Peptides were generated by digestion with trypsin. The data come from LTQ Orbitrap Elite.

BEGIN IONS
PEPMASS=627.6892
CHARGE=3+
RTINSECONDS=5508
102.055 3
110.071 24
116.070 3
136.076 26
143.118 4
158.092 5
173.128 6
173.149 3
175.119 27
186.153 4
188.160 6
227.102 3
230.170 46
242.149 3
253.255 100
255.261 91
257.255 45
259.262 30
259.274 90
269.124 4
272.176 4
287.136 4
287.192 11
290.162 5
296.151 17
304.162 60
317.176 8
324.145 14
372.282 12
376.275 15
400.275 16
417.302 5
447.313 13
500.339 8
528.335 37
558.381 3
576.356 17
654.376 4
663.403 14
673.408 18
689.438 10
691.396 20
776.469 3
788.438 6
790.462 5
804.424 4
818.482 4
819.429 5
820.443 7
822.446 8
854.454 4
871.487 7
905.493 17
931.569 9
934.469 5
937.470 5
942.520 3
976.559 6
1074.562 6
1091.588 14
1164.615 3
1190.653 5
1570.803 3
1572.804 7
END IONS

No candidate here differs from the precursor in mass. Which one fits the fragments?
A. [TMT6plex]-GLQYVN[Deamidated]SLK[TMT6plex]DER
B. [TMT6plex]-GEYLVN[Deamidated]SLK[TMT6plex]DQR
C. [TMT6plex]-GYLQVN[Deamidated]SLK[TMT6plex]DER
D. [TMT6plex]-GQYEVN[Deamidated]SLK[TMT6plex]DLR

A
Matches among the b and y ions: 11 for A, 2 for B, 9 for C and 2 for D.

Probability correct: 99%
Peak labels: 304.162 -> y_2, 230.170 -> tag ion, 528.335 -> b_3, 175.119 -> y_1, 136.076 -> imm Y, 691.396 -> b_4, 673.408 -> int N[Deamidated]SLK[TMT6plex], 905.493 -> b_6, 400.275 -> b_2, 663.403 -> a_4, 1091.588 -> y_7, 372.282 -> a_2, 287.192 -> b_1, 500.339 -> a_3, 1074.562 -> y_7-NH3, 976.559 -> y_6, 1190.653 -> y_8, 790.462 -> b_5, 158.092 -> y_1-NH3, 287.136 -> y_2-NH3, 102.055 -> imm E, 558.381 -> int SLK[TMT6plex]